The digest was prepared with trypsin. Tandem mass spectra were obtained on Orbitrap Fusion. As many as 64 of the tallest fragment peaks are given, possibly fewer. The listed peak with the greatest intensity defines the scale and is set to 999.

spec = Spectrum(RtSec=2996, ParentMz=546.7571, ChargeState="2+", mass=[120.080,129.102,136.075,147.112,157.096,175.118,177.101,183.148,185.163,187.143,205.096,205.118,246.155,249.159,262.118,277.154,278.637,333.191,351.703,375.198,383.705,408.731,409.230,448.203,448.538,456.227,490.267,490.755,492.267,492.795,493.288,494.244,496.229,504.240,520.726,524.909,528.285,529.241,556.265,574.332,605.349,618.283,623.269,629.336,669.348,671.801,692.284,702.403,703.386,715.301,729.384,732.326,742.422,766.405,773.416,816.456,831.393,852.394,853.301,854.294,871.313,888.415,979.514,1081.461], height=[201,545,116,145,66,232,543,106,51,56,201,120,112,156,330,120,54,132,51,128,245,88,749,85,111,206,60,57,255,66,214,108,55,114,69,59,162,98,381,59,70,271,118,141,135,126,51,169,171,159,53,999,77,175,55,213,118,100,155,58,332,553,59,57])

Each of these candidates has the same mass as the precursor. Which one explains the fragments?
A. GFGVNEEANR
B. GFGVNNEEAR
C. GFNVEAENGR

Option: B; peptide: GFGVNNEEAR. b and y ions with a match: 7 for A, 10 for B and 4 for C.

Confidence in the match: 99%
Annotated peaks: 120.080 imm. F, 175.118 y1, 177.101 a2, 205.096 b2, 246.155 y2, 262.118 b3, 375.198 y3, 504.240 y4, 618.283 y5, 715.301 y6-NH3, 732.326 y6, 831.393 y7, 888.415 y8